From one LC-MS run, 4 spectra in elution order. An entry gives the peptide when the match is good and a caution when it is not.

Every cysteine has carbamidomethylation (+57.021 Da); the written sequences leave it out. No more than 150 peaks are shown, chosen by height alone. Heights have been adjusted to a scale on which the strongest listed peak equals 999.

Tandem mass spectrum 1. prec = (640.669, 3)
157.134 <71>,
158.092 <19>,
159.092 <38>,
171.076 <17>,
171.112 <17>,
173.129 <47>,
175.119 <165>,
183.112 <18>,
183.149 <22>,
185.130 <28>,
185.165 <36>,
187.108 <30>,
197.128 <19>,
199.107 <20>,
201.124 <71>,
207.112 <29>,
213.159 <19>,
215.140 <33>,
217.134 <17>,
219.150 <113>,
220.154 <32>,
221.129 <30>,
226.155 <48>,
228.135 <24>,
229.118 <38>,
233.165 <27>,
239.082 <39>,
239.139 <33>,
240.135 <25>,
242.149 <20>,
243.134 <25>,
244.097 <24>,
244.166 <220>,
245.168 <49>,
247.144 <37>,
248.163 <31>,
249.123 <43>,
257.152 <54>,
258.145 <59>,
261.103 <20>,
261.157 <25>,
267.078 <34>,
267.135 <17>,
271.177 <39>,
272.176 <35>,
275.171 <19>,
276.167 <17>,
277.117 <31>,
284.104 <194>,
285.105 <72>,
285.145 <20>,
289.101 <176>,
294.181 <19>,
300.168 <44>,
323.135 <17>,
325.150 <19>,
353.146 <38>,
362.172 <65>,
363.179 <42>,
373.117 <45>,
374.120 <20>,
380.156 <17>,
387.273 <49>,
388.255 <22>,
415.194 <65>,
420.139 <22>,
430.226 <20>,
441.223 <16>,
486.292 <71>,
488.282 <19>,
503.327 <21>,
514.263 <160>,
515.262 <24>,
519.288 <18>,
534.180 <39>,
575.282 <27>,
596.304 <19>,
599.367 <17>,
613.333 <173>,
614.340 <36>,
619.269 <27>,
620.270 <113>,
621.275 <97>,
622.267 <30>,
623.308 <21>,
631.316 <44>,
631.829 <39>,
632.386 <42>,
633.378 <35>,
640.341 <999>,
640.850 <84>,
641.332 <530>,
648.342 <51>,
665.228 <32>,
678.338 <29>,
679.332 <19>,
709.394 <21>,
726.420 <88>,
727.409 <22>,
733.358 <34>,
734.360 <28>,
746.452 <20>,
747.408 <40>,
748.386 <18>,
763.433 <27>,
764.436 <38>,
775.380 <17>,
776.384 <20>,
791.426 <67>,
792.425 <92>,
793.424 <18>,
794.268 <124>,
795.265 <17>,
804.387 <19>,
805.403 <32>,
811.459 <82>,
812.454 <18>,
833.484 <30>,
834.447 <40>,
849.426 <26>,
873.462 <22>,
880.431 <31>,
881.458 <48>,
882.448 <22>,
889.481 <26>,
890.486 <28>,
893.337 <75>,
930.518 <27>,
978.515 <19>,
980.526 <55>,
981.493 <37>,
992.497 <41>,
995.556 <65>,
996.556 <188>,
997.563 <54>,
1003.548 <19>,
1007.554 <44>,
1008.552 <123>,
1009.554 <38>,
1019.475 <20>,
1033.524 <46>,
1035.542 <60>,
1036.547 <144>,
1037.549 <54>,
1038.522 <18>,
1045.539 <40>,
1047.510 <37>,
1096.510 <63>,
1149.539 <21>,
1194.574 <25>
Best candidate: FKGSVEVQDGFLVVN[Ammonia-loss]GNK (confidence 70%); alternatively something else (confidence 30%)
Interpreted peaks: 261.157 is y2, 415.194 is y4, 514.263 is y5, 613.333 is y6, 726.420 is y7, 930.518 is y9, 1045.539 is y10, 276.167 is b2, 519.288 is b5, 648.342 is b6, 747.408 is b7, 1047.510 is b10, 1194.574 is b11, 300.168 is y3-H2O, 249.123 is y5-NH3^2, 596.304 is y6-NH3, 709.394 is y7-NH3, 158.092 is b3-H2O^2, 631.316 is b6-NH3, 515.262 is y5 M+1, 614.340 is y6 M+1

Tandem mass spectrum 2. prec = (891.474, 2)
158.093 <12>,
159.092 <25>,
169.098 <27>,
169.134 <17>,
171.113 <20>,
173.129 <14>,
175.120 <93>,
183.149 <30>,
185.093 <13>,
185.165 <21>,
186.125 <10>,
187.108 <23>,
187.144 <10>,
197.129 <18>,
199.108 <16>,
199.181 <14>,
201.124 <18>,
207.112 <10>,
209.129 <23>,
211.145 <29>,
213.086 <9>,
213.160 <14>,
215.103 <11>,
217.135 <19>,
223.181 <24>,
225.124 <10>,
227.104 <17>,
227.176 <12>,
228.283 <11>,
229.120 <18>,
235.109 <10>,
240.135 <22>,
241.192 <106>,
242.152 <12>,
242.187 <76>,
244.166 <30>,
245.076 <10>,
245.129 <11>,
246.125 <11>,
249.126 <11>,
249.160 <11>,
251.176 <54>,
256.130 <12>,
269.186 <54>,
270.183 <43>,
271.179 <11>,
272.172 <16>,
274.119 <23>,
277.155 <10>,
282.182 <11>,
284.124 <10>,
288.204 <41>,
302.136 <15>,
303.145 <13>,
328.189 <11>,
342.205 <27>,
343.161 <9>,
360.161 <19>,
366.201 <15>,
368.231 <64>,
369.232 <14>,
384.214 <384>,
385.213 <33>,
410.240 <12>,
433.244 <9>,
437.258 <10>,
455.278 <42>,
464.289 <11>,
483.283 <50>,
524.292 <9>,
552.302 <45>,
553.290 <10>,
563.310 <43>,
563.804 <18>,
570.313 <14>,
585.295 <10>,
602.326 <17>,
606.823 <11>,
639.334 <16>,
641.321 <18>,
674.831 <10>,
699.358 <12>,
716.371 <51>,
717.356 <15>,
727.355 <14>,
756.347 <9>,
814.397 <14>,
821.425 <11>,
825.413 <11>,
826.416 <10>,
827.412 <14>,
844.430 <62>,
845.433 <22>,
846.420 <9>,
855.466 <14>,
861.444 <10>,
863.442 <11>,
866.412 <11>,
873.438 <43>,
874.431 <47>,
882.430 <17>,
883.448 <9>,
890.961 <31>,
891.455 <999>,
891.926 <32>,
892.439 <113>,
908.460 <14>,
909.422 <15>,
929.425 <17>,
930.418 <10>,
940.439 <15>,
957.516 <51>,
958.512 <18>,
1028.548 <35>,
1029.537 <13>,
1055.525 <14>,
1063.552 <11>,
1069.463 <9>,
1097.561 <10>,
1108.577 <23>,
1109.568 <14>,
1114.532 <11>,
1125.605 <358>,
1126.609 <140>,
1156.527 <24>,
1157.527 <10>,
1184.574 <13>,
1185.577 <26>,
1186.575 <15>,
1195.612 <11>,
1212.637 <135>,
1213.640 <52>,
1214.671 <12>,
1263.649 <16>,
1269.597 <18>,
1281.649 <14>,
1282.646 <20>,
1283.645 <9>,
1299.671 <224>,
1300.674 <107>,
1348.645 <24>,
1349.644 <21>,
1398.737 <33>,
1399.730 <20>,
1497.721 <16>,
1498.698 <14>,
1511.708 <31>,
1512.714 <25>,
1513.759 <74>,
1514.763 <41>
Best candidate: [Acetyl]-LLDVSSPALQNNAELR (confidence 80%); alternatively something else (confidence 20%)
Interpreted peaks: 175.120 is y1, 288.204 is y2, 602.326 is y5, 716.371 is y6, 844.430 is y7, 957.516 is y8, 1028.548 is y9, 1125.605 is y10, 563.310 is y10^2, 1212.637 is y11, 606.823 is y11^2, 1299.671 is y12, 1398.737 is y13, 1513.759 is y14, 269.186 is b2, 384.214 is b3, 483.283 is b4, 570.313 is b5, 158.093 is y1-NH3, 271.179 is y2-NH3, 585.295 is y5-NH3, 1108.577 is y10-NH3, 1195.612 is y11-NH3, 1281.649 is y12-H2O, 1282.646 is y12-NH3, 251.176 is b2-H2O, 366.201 is b3-H2O, 552.302 is b5-H2O, 639.334 is b6-H2O, 241.192 is a2, 169.098 is internal PA, 185.093 is internal SP, 187.108 is internal VS, 201.124 is internal LD-CO, 215.103 is internal DV, 229.120 is internal LD, 242.152 is internal LQ, 256.130 is internal SPA, 282.182 is internal PAL, 284.124 is internal DVS-H2O, 302.136 is internal DVS, 328.189 is internal LDV, 343.161 is internal SSPA, 410.240 is internal PALQ, 845.433 is y7 M+1, 958.512 is y8 M+1, 1126.609 is y10 M+1, 1213.640 is y11 M+1, 1283.645 is y12-NH3 M+1, 1300.674 is y12 M+1, 1399.730 is y13 M+1, 1514.763 is y14 M+1

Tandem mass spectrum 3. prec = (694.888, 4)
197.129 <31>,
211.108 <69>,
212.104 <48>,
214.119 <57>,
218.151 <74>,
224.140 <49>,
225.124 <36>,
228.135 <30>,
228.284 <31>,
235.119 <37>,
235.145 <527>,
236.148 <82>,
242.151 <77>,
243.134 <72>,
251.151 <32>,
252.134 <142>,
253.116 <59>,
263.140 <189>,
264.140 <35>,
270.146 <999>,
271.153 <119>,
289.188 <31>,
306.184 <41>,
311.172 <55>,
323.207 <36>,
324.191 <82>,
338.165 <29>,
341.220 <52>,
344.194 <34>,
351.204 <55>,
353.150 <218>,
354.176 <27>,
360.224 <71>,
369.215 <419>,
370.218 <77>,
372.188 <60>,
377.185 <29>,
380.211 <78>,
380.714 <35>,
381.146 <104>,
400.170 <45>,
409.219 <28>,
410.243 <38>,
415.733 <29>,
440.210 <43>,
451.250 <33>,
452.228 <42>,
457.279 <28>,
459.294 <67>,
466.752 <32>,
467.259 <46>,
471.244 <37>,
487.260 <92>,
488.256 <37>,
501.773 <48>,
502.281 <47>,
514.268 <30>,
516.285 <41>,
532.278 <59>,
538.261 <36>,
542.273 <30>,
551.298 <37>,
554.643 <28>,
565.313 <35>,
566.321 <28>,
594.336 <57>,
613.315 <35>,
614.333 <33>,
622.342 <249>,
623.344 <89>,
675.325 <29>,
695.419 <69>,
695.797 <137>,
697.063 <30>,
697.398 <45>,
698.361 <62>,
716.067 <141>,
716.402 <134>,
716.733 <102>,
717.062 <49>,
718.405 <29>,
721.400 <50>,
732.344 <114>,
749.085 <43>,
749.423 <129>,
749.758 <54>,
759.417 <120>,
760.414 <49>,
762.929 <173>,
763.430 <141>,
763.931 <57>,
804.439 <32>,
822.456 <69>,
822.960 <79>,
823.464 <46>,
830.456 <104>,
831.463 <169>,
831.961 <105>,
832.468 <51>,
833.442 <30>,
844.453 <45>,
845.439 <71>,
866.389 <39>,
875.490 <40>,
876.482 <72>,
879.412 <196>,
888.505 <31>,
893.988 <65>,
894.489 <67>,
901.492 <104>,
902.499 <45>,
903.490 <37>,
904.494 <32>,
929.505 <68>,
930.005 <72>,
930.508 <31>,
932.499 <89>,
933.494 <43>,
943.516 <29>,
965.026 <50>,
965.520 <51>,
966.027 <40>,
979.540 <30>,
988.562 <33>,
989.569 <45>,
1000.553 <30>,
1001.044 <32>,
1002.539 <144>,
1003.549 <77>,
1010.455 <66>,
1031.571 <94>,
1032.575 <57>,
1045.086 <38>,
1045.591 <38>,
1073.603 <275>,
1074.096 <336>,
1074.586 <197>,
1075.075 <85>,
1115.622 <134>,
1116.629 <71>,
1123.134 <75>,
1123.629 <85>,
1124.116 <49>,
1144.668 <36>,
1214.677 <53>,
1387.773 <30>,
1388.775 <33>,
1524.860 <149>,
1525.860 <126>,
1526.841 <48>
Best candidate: [Acetyl]-LNVYVGGGSLIHPNVVLTAAHYVAAAK (confidence 80%); alternatively something else (confidence 20%)
Interpreted peaks: 218.151 is y2, 289.188 is y3, 360.224 is y4, 459.294 is y5, 759.417 is y7, 380.211 is y7^2, 830.456 is y8, 415.733 is y8^2, 901.492 is y9, 451.250 is y9^2, 501.773 is y10^2, 1524.860 is y15, 762.929 is y15^2, 554.643 is y16^3, 1045.086 is y21^2, 697.063 is y21^3, 1073.603 is y22^2, 716.067 is y22^3, 1123.134 is y23^2, 749.085 is y23^3, 270.146 is b2, 369.215 is b3, 532.278 is b4, 1002.539 is b10, 1115.622 is b11, 831.463 is b16^2, 979.540 is y19-NH3^2, 252.134 is b2-H2O, 253.116 is b2-NH3, 351.204 is b3-H2O, 514.268 is b4-H2O, 822.456 is b16-H2O^2, 965.026 is b19-H2O^2, 1000.553 is b20-H2O^2, 242.151 is a2, 341.220 is a3, 1388.775 is prec^2, 212.104 is internal PN, 214.119 is internal NV, 235.119 is internal HP, 235.145 is internal VY-CO, 251.151 is internal IH, 263.140 is internal VY, 311.172 is internal PNV, 377.185 is internal NVY, 410.243 is internal PNVV, 236.148 is internal VY-CO M+1, 370.218 is b3 M+1, 380.714 is y7^2 M+1, 697.398 is y21^3 M+1, 716.402 is y22^3 M+1, 716.733 is y22^3 M+2, 717.062 is y22^3 M+3, 760.414 is y7 M+1, 763.430 is y15^2 M+1, 763.931 is y15^2 M+2, 822.960 is b16-H2O^2 M+1, 823.464 is b16-H2O^2 M+2, 831.961 is b16^2 M+1, 832.468 is b16^2 M+2, 902.499 is y9 M+1, 965.520 is b19-H2O^2 M+1, 966.027 is b19-H2O^2 M+2, 1003.549 is b10 M+1, 1045.591 is y21^2 M+1, 1074.096 is y22^2 M+1, 1116.629 is b11 M+1, 1123.629 is y23^2 M+1, 1525.860 is y15 M+1

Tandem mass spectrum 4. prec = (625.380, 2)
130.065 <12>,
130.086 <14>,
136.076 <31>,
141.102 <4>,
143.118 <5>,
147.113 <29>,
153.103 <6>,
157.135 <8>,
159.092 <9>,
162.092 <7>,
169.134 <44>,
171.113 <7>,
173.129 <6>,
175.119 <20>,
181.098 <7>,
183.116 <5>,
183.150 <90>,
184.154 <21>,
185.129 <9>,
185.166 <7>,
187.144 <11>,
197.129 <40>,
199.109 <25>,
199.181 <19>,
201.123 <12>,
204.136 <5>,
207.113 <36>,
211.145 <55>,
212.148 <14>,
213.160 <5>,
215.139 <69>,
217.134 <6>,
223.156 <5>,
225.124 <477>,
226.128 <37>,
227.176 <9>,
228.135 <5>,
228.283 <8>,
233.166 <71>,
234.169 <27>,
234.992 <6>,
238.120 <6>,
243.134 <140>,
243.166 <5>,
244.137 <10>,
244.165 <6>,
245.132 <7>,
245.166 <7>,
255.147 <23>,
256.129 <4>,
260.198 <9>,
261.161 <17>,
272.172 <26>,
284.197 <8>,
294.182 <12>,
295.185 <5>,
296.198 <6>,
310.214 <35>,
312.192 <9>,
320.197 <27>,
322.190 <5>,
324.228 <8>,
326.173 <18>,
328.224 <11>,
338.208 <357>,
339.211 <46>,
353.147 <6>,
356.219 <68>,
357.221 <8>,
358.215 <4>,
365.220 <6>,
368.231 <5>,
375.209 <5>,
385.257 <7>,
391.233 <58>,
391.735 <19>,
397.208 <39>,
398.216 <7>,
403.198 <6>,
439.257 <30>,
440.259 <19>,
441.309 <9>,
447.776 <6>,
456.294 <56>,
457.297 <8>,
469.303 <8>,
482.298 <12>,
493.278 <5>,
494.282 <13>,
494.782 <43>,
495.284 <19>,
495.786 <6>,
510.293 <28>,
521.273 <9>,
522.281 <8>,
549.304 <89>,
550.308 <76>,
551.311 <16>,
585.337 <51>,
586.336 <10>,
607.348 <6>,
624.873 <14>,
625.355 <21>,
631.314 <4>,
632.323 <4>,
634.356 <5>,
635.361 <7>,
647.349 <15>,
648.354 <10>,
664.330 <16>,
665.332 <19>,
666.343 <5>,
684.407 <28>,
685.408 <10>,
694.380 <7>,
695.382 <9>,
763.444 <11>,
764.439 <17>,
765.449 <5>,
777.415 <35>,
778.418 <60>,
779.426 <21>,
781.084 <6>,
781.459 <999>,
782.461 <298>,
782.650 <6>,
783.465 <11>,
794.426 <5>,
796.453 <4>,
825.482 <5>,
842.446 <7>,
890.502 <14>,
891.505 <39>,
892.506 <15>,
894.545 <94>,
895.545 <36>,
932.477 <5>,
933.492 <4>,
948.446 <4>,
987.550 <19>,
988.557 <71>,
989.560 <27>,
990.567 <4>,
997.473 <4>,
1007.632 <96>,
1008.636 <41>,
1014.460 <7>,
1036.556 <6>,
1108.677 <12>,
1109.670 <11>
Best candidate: [Acetyl]-VTLIPVEALPR (confidence 90%)
Theoretical neutral mass: 1248.7442 Da; Share of listed intensity explained: 73%; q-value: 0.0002
Interpreted peaks: 175.119 is y1, 272.172 is y2, 385.257 is y3, 456.294 is y4, 585.337 is y5, 684.407 is y6, 781.459 is y7, 391.233 is y7^2, 894.545 is y8, 447.776 is y8^2, 1007.632 is y9, 1108.677 is y10, 243.134 is b2, 356.219 is b3, 469.303 is b4, 255.147 is y2-NH3, 368.231 is y3-NH3, 763.444 is y7-H2O, 764.439 is y7-NH3, 439.257 is y8-NH3^2, 225.124 is b2-H2O, 338.208 is b3-H2O, 215.139 is a2, 328.224 is a3, 441.309 is a4, 157.135 is internal AL-CO, 169.134 is internal PV-CO, 183.150 is internal IP-CO, 185.129 is internal AL, 197.129 is internal PV, 199.181 is internal LI-CO, 211.145 is internal IP, 227.176 is internal LI, 310.214 is internal IPV, 324.228 is internal LIP, 326.173 is internal PVE, 397.208 is internal PVEA, 510.293 is internal PVEAL, 607.348 is internal PVEALP, 184.154 is internal IP-CO M+1, 212.148 is internal IP M+1, 226.128 is b2-H2O M+1, 244.137 is b2 M+1, 339.211 is b3-H2O M+1, 357.221 is b3 M+1, 391.735 is y7^2 M+1, 457.297 is y4 M+1, 586.336 is y5 M+1, 685.408 is y6 M+1, 765.449 is y7-NH3 M+1, 782.461 is y7 M+1, 783.465 is y7 M+2, 895.545 is y8 M+1, 1008.636 is y9 M+1

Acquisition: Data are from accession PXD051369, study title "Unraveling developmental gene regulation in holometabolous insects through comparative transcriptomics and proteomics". The sample was taken from Bombyx mori. Conditions of this sample: material: whole animal; time: pupa, day 3 post-pupation; stage: pupa. For digestion, trypsin was used. Peptides were fragmented with HCD and the spectra were recorded on Orbitrap Exploris 480.